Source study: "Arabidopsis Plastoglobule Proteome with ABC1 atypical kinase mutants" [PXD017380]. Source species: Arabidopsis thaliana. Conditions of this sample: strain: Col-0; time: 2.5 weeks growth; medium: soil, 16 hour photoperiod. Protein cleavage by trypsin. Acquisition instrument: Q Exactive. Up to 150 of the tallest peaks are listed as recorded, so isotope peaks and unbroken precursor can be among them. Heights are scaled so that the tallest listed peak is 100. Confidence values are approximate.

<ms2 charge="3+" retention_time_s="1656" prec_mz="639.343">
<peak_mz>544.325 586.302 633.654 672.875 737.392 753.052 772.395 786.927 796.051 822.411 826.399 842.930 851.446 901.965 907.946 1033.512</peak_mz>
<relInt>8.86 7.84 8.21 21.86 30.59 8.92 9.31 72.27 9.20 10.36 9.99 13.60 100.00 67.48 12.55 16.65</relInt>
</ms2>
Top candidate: LTEVEEESIRLQEGKR
Confidence in the match: highly likely, 90%
PTMs: none; Intensity explained: 75%; Observed mass: 1915.007 Da; Stretches of unproven order: E6-R16
Identified fragments: 672.875 y11++ | 737.392 y12++ | 786.927 y13++ | 851.446 y14++ | 901.965 y15++ | 842.930 y14-NH3++